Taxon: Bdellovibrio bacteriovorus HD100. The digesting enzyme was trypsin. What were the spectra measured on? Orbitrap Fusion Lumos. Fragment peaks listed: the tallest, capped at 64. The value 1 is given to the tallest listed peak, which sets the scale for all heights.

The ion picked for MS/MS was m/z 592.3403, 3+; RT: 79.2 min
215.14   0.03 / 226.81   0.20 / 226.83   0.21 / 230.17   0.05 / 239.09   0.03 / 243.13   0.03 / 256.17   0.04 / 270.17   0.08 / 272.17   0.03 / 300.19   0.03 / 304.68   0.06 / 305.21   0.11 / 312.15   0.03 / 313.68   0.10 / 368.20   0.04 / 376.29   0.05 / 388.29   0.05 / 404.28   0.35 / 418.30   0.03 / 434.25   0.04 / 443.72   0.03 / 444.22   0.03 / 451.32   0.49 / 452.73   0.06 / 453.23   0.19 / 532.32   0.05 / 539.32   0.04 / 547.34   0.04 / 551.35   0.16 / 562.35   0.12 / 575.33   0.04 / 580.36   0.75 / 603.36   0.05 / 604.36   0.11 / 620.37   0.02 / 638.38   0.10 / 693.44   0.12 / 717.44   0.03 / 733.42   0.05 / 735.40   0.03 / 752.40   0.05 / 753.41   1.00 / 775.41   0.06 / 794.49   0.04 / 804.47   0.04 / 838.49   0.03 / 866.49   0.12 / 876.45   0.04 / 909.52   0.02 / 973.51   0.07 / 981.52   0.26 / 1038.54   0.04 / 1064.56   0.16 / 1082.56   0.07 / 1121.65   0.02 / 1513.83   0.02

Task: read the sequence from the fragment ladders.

A precursor at m/z 592.3403 with charge 3+ means a neutral mass of 1773.999 Da.

We read the y series from the C-terminus, starting from water plus a proton (19.018):
y1 451.32: +432.30 = K(+304.21)
y2 580.36: +129.04 = E
y3 693.44: +113.08 = L/I
y4 794.49: +101.05 = T
y5 909.52: +115.03 = D
Mass difference, last y ion to MH+: 865.49 = an open gap

Reading from the N-terminal end, the b series starts at a proton (1.007):
b1 404.28: +403.27 = V with the terminal +304.21
b2 551.35: +147.07 = F
b3 638.38: +87.03 = S
b4 753.41: +115.03 = D
b5 866.49: +113.08 = L/I
b6 981.52: +115.03 = D
b7 1082.56: +101.04 = T
The last b ion falls 674.44 short of MH+ minus water, which corresponds to an open gap

Spectrum assigned to [TMTpro]-VFSDIDTLEK[TMTpro] (calc. 1774.001 Da). The mass differences alone cannot distinguish L from I.

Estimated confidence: very high, 99%
Peak identities: b4 753.41; y2 580.36; y1 451.32; b1 404.28; b6 981.52; b2 551.35; b7-H2O 1064.56; y3 693.44; b5 866.49; y2-H2O 562.35; intact tag 305.21; b3 638.38; b7 1082.56; a1 376.29; y4 794.49; b4-H2O 735.40; a5 838.49; internal TL 215.14; internal LE 243.13; b3-H2O 620.37; y5 909.52
Apparently also in the isolation window: [TMTpro]-IADLSPTNEFIPR (3+, m/z 593.00): y2 272.17; y4 532.32; b3 604.36; b4 717.44; y6 775.41; b5 804.47; y7 876.45; y8 973.51